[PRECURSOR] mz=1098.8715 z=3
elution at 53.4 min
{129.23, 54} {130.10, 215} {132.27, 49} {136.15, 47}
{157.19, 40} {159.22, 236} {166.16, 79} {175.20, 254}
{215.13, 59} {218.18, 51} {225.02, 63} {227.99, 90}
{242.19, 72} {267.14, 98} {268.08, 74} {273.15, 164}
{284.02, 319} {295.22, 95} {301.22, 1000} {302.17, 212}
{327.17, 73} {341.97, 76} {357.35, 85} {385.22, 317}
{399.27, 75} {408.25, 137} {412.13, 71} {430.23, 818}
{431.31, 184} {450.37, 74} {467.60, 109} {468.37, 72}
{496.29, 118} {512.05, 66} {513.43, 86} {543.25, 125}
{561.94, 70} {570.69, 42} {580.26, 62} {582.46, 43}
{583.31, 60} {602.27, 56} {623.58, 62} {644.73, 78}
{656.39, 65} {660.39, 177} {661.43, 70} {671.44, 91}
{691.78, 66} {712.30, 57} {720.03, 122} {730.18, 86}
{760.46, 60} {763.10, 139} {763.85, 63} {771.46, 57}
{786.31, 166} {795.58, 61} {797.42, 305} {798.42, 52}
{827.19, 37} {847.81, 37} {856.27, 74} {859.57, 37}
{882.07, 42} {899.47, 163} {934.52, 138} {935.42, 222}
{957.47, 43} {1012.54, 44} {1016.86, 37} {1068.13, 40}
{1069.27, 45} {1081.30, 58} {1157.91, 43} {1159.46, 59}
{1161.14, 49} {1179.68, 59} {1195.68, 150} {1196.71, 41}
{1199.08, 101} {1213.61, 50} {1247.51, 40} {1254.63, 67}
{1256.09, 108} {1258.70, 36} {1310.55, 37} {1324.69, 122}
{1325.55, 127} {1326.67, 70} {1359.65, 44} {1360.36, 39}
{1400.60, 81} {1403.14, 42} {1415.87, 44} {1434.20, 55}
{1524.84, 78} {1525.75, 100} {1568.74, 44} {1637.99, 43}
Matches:
1) YHELQDLGTTIEWAISIEC(+57.02)THHFQPLR - almost certain, 99%
Mods: carbamidomethylation on C19 | Chemical formula: C148H220N40O44S | Precursor mass error: -0.0 ppm | Backbone bonds with an ion: 19 of 26 | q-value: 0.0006 | Protein match: CARDB domain-containing protein (NU08_1559, A0A444W037) | Measured neutral mass: 3293.593 Da
Labelled peaks: 175.20 is y1, 385.22 is y3, 513.43 is y4, 660.39 is y5, 797.42 is y6, 399.27 is y6++, 934.52 is y7, 1195.68 is y9, 1324.69 is y10, 1524.84 is y12, 763.10 is y12++, 1637.99 is y13, 1012.54 is y16++, 1069.27 is y17++, 1199.08 is y20++, 301.22 is b2, 430.23 is b3, 543.25 is b4, 671.44 is b5, 786.31 is b6, 899.47 is b7, 450.37 is b7++, 1400.60 is b12, 157.19 is y1-H2O, 496.29 is y4-NH3, 412.13 is b3-H2O, 1254.63 is b11-NH3, 1568.74 is b13-H2O, 273.15 is a2, 159.22 is imm W, 431.31 is b3 isotope, 661.43 is y5 isotope, 798.42 is y6 isotope, 1196.71 is y9 isotope, 1325.55 is y10 isotope

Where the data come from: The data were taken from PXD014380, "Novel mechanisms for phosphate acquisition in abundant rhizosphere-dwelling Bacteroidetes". Sample origin: Flavobacterium sp. 316. Sample conditions: strain: DSM2064 (UW101); treatment: phosphate deplete; dose: 50 µM KH2PO4; medium: Minimal A medium with glucose. Proteins were digested with trypsin. The experiment used Orbitrap Fusion ETD as its mass spectrometer. The fragment scans are low resolution (about ±0.5 m/z).